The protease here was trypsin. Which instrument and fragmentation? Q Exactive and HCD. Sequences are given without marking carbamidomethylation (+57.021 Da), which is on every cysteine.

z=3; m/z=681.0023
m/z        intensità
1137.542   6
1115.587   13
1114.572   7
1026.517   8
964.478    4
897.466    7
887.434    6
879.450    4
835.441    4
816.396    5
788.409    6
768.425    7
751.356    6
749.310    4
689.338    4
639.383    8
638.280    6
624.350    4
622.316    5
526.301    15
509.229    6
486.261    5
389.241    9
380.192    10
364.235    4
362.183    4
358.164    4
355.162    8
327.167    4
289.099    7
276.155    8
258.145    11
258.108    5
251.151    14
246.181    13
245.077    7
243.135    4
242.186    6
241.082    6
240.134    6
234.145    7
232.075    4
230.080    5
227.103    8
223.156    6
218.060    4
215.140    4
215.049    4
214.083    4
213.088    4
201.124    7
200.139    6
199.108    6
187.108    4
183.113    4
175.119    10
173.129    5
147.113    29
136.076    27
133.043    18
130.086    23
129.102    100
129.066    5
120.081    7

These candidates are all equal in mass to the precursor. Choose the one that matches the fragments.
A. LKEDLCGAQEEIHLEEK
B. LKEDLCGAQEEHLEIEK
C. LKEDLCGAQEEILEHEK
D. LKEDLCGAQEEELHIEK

Answer: D
Matches (b and y ions) = 10 for A, 11 for B, 10 for C and 13 for D.

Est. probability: 99%
Peak annotations: {"147.113": "y1", "276.155": "y2", "389.241": "y3", "526.301": "y4", "639.383": "y5", "768.425": "y6", "897.466": "y7", "1026.517": "y8", "242.186": "b2", "486.261": "b4", "380.192": "b6^2+", "816.396": "b7", "887.434": "b8", "129.102": "y1-18", "130.086": "y1-17", "258.145": "y2-18", "879.450": "y7-18", "1137.542": "y9-17", "289.099": "internal-CGA", "358.164": "internal-EDL", "364.235": "internal-LHI", "133.043": "Imm-C(cam)"}